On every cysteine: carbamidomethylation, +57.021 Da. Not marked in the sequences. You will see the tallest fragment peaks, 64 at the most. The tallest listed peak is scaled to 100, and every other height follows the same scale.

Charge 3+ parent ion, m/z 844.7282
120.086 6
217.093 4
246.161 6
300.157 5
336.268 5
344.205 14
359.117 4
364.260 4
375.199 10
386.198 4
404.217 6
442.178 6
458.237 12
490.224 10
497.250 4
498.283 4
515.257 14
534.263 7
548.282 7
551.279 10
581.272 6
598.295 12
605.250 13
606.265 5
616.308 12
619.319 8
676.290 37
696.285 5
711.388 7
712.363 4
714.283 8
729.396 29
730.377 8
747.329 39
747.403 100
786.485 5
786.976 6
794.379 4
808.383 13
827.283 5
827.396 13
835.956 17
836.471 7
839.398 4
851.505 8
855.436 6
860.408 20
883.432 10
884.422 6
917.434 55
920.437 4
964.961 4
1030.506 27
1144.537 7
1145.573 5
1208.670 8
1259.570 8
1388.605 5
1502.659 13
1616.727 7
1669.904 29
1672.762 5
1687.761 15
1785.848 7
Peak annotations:
375.199	y3 +EAR
490.224	y4 +D
605.250	y5 +D
676.290	y6 +A
747.329	y7 +A
860.408	y8 +L
917.434	y9 +G
548.282	b4
619.319	b5 +A
883.432	b7 +TY
1030.506	b8 +F
1144.537	b10 +GG
1259.570	b11 +D
1388.605	b12 +E
1502.659	b13 +N
808.383	b14(2+) +L
1672.762	b15 +G
1785.848	b16 +L
884.422	b16-H2O(2+)
920.437	b17-NH3(2+)
855.436	a7
Peptide matches: {"DRLYATYFGGDENLGLAADDEAR": "firm"}
Mods: none | Theoretical neutral mass: 2531.1565 Da | Error: +2.5 ppm | Share of listed intensity explained: 41% | Backbone bonds with an ion: 15 of 22 | Residues the ladder does not order: D1-Y4, T6-Y7, E21-R23

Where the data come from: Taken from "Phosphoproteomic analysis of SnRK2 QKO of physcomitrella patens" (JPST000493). Sample conditions: organism: Physcomitrella patens. For digestion, trypsin was used. MS used: TripleTOF 5600.